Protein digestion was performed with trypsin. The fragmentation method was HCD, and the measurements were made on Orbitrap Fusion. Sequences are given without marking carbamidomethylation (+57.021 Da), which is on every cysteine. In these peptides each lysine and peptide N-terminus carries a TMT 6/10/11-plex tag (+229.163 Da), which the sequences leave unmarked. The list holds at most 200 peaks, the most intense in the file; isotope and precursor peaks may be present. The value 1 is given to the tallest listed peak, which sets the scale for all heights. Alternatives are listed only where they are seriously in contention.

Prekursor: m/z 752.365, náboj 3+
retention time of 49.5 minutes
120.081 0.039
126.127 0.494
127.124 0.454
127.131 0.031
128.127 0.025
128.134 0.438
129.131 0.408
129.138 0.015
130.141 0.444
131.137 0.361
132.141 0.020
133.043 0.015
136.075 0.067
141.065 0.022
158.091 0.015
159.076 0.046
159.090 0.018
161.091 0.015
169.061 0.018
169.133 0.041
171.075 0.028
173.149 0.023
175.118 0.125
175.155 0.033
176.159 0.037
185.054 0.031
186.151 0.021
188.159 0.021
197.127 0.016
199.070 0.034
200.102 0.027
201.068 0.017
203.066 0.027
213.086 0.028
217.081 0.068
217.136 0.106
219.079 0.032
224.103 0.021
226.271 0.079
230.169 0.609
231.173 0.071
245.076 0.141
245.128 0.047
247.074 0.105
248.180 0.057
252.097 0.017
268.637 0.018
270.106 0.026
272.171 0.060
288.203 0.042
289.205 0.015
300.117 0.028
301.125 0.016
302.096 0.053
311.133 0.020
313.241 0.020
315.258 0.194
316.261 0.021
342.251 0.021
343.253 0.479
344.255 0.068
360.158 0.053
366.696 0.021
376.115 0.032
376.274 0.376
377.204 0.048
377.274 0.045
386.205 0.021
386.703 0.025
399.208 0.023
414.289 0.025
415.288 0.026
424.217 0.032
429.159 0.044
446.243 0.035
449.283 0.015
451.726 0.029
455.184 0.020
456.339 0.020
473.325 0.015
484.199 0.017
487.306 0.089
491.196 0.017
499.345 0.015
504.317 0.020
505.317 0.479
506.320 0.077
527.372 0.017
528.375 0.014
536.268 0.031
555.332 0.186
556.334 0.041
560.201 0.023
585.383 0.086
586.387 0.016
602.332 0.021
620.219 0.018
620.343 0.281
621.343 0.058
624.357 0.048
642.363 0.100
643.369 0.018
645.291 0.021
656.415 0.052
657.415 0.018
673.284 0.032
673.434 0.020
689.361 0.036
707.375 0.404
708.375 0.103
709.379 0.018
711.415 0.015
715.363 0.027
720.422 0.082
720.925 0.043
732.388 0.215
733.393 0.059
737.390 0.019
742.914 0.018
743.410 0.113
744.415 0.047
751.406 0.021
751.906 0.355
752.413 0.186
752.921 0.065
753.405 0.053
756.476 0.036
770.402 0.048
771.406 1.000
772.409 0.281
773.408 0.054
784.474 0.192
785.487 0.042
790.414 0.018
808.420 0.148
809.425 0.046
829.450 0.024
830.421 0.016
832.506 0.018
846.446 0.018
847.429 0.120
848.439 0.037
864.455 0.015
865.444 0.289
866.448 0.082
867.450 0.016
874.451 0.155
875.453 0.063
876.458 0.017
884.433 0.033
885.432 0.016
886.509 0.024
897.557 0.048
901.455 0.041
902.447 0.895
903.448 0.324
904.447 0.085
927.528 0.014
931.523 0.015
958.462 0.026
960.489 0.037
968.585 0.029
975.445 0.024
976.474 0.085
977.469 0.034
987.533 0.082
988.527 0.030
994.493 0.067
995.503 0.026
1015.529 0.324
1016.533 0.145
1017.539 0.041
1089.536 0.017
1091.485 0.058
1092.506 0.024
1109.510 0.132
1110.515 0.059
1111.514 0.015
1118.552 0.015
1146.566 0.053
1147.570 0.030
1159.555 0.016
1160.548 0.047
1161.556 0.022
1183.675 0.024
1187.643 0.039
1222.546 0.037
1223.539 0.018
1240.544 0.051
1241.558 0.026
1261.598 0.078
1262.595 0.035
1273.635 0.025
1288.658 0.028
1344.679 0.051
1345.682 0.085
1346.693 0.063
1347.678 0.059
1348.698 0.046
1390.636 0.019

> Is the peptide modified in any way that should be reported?
Negative.

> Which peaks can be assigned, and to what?
126.127 reporter | 127.124 reporter | 127.131 reporter | 128.127 reporter | 128.134 reporter | 129.131 reporter | 129.138 reporter | 130.141 reporter | 131.137 reporter | 132.141 reporter M+1 | 141.065 int GT-H2O | 159.076 int GT | 185.054 int DS-H2O | 199.070 int SE-H2O | 203.066 int DS | 213.086 int PD | 217.081 int SE | 219.079 int MD-CO | 230.169 tag ion | 231.173 tag ion M+1 | 245.076 int DE | 247.074 int MD | 300.117 int PDS | 302.096 int DEG | 315.258 a1 | 316.261 a1 M+1 | 343.253 b1 | 344.255 b1 M+1 | 360.158 int LMD | 376.115 int MDE | 376.274 y1 | 377.274 y1 M+1 | 424.217 y6-H2O²⁺ | 429.159 int PDSE | 487.306 y2-H2O | 491.196 int MLMD | 505.317 y2 | 506.320 y2 M+1 | 555.332 b3 | 556.334 b3 M+1 | 560.201 int PDSEM | 602.332 y3-H2O | 620.343 y3 | 621.343 y3 M+1 | 624.357 b4-H2O | 642.363 b4 | 643.369 b4 M+1 | 673.284 int PDSEML | 689.361 y4-H2O | 707.375 y4 | 708.375 y4 M+1 | 709.379 y4 M+2 | 743.410 a5 | 744.415 a5 M+1 | 771.406 b5 | 772.409 b5 M+1 | 773.408 b5 M+2 | 790.414 y5-H2O | 808.420 y5 | 809.425 y5 M+1 | 847.429 y6-H2O | 848.439 y6-H2O M+1 | 865.444 y6 | 866.448 y6 M+1 | 867.450 y6 M+2 | 874.451 a6 | 875.453 a6 M+1 | 876.458 a6 M+2 | 884.433 b6-H2O | 885.432 b6-H2O M+1 | 902.447 b6 | 903.448 b6 M+1 | 904.447 b6 M+2 | 976.474 y7-H2O | 977.469 y7-H2O M+1 | 987.533 a7 | 994.493 y7 | 995.503 y7 M+1 | 1015.529 b7 | 1016.533 b7 M+1 | 1017.539 b7 M+2 | 1109.510 y8 | 1110.515 y8 M+1 | 1111.514 y8 M+2 | 1146.566 b8 | 1147.570 b8 M+1 | 1222.546 y9-H2O | 1223.539 y9-H2O M+1 | 1240.544 y9 | 1241.558 y9 M+1 | 1261.598 b9 | 1262.595 b9 M+1 | 1390.636 b10

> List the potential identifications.
IPDSEMLMDEGTSDEK - 99%

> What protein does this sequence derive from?
Soluble lamin-associated protein of 75 kDa (FAM169A, Q9Y6X4), residues 492 to 507.

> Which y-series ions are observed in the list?
y1, y2, y3, y4, y5, y6, y7, y8 and y9.